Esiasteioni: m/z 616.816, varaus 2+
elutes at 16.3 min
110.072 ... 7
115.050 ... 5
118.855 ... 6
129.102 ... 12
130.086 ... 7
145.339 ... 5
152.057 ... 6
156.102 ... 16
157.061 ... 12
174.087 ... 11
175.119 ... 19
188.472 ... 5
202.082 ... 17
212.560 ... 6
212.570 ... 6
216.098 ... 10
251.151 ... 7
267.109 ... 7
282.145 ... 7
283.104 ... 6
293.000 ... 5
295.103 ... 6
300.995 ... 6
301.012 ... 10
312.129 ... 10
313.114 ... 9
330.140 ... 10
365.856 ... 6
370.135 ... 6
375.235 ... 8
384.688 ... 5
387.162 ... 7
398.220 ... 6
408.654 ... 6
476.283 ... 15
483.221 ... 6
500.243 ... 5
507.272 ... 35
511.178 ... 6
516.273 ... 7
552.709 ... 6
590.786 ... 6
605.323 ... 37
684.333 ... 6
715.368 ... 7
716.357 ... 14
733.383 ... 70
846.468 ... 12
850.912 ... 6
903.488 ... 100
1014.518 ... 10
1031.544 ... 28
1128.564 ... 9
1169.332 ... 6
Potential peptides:
- NSQGLQETK[Lactyl]R - 90%
Modified residues: lactylation on K9
Elemental formula: C49H85N17O20
Calculated monoisotopic mass: 1231.6157 Da
Explained intensity: 68%
Cleavages seen: 8 of 9
From protein: Sepiapterin reductase (LOC113208801, A0A6J1SLF5)
Precursor neutral mass: 1231.617 Da
Stretches of unproven order: N1-S2
Interpreted peaks: 174.087 a2 | 175.119 y1 | 202.082 b2 | 216.098 int. SQ | 312.129 b3-H2O | 313.114 b3-NH3 | 330.140 b3 | 370.135 b4-NH3 | 375.235 y2 | 387.162 b4 | 476.283 y3 | 483.221 b5-NH3 | 500.243 b5 | 507.272 y8-H2O++ | 516.273 y8++ | 605.323 y4 | 715.368 y5-H2O | 716.357 y5-NH3 | 733.383 y5 | 846.468 y6 | 903.488 y7 | 1014.518 y8-NH3 | 1031.544 y8

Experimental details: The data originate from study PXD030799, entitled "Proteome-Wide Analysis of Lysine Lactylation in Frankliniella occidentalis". The sample was obtained from Frankliniella sp. BIOUG14947-G11. Experimental condition: material: whole insect; extract: anti-lactyllysine immunoaffinity enrichment. Protein digestion was performed with trypsin. MS2 spectra: HCD, acquired on Q Exactive HF.